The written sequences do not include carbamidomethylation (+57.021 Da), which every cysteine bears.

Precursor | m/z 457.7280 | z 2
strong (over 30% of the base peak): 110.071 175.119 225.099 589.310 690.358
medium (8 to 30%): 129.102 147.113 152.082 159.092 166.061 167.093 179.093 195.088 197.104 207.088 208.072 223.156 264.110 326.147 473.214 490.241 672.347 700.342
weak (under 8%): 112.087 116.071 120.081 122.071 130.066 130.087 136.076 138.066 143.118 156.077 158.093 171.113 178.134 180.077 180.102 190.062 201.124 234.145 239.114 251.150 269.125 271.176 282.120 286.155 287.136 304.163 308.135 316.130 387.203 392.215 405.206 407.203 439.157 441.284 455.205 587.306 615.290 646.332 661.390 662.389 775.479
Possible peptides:
* SHTVWER (0.99)
Modifications: none | Formula: C40H59N13O12 | Backbone bonds with an ion: 5 of 6 | Source protein: Myomesin-2 (MYOM2, P54296) | Protein positions: 162-168
Peak annotations:
m/z 110.071: immonium H
m/z 112.087: immonium R-NH3
m/z 158.093: y1-NH3
m/z 159.092: immonium W
m/z 175.119: y1
m/z 197.104: a2
m/z 201.124: internal-TV
m/z 207.088: b2-H2O
m/z 225.099: b2
m/z 239.114: internal-HT
m/z 286.155: y2-H2O
m/z 287.136: y2-NH3
m/z 304.163: y2
m/z 308.135: b3-H2O
m/z 316.130: internal-WE
m/z 326.147: b3
m/z 387.203: internal-TVW
m/z 405.206: y6-H2O++
m/z 407.203: b4-H2O
m/z 473.214: y3-NH3
m/z 490.241: y3
m/z 589.310: y4
m/z 672.347: y5-H2O
m/z 690.358: y5

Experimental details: Sample origin: Homo sapiens. The sample: clinical group: histologically normal; time: adult; material: heart; extract: basic reversed-phase peptide fractionation; method: basic reversed-phase fractionation, LTQ Orbitrap Elite; fraction: 14. Peptides were produced with trypsin as the protease. Dissociation method: HCD.